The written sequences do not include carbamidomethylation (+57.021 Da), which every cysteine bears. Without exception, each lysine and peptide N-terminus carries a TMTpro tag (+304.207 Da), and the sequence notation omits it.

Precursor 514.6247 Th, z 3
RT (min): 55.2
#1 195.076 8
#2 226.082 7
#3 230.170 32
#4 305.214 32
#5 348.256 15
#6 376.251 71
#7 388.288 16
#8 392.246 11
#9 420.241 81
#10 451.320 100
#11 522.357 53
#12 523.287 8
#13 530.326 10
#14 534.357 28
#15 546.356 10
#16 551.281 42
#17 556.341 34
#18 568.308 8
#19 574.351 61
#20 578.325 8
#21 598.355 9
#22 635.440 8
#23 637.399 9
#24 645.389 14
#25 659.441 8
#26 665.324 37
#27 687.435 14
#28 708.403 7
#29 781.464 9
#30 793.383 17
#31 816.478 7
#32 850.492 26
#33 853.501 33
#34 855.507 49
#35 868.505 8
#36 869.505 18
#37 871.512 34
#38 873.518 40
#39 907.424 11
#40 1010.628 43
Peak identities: {"y1": 451.320, "y2": 522.357, "y3": 635.440, "b1": 420.241, "b2": 551.281, "b3": 665.324, "b4": 793.383, "b5": 907.424, "a1": 392.246, "a2": 523.287, "cleaved tag": 305.214}
Possible identities: {"DMNQNLAK": "99%"}
Modified residues: only the fixed ones | Monoisotopic mass: 1540.8529 Da | Share of listed intensity explained: 39% | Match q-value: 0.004 | From protein: Monofunctional C1-tetrahydrofolate synthase, mitochondrial (Mthfd1l, Q3V3R1) | Location: 112-119 | Protein's organism: Mus musculus | Residues whose order the peaks leave open: none

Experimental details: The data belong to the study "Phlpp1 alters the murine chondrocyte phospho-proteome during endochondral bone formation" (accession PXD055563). Sample from Mus musculus. Experimental condition: material: chondrocytes; extract: total protein (unenriched); fraction: 04. For digestion, trypsin was used. MS instrument: Orbitrap Fusion Lumos.